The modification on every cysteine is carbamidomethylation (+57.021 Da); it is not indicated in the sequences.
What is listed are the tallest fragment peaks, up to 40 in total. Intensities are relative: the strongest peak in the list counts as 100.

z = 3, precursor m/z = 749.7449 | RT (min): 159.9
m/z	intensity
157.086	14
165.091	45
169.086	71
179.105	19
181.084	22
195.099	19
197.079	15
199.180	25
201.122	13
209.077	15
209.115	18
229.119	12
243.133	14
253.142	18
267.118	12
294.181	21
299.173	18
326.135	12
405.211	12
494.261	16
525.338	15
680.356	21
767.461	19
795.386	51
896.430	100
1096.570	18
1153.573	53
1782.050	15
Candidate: LIGQLLEVEVGSLTDSVAEFK, probable, 90%
Modified residues: none
Monoisotopic mass: 2246.2046 Da
Precursor error: +3.7 ppm
Explained intensity: 56%
Protein: Splicing factor 3A subunit 1 (CHLRE_06g307450v5, A0A2K3DRF1)
Location: 784-804
Neutral mass: 2246.213 Da
Order not shown by the fragments: L1-L5, L6-E7, V8-V10, G11-L13, S16-V17, A18-E19, F20-K21
Annotation: 199.180 a2, 201.122 internal SL, 229.119 internal EV, 243.133 internal LE, 294.181 y2, 299.173 internal IGQ, 405.211 y3-18, 494.261 y4, 525.338 b5, 680.356 y6, 767.461 b7, 795.386 y7, 896.430 y8, 1153.573 y11

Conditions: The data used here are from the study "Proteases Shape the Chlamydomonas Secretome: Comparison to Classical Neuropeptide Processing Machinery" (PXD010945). The sample originates from Chlamydomonas reinhardtii. Experimental condition: material: soluble secretome of mating gametes; extract: SDS-PAGE gel slice, tryptic digest. Proteins were subjected to digestion with trypsin. Data acquired on Orbitrap Fusion.